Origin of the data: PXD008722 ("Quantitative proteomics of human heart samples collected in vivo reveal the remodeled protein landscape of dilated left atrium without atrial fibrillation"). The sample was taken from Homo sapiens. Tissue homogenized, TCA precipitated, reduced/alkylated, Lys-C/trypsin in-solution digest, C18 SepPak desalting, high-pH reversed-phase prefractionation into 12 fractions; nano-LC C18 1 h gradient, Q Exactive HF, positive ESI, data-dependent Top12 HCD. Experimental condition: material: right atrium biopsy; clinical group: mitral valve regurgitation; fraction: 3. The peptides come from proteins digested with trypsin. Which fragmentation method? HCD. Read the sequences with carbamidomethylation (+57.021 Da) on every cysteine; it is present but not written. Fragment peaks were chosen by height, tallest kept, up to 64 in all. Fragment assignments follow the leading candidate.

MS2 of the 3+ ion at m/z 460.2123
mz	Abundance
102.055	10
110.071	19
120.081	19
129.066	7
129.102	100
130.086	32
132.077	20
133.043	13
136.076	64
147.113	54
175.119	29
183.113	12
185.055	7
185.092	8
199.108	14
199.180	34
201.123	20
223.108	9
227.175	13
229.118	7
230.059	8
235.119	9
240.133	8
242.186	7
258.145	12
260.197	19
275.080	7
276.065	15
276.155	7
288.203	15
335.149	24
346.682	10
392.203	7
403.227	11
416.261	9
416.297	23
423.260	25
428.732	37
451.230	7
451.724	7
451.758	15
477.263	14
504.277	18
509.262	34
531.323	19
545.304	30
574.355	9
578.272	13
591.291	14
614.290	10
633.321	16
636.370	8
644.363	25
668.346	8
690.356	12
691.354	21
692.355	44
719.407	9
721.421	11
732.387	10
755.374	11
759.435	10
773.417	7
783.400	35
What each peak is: 129.102 is y1-H2O; 136.076 is immonium Y; 147.113 is y1; 783.400 is y6; 509.262 is y8(2+); 130.086 is y1-NH3; 423.260 is y3; 110.071 is immonium H; 260.197 is y2; 477.263 is y8-CH4SO(2+); 133.043 is immonium C(cam); 719.407 is y6-CH4SO; 636.370 is y5; 275.080 is b2; 392.203 is y6(2+); 242.186 is y2-H2O
Shortlist:
  NCSPHM[Oxidation]NVYLK (confidence 99%)
Mods: oxidation on M6
Precursor mass error: -1.4 ppm
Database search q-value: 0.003
From protein: Bis(5'-adenosyl)-triphosphatase ENPP4 (ENPP4, Q9Y6X5)
Organism: Homo sapiens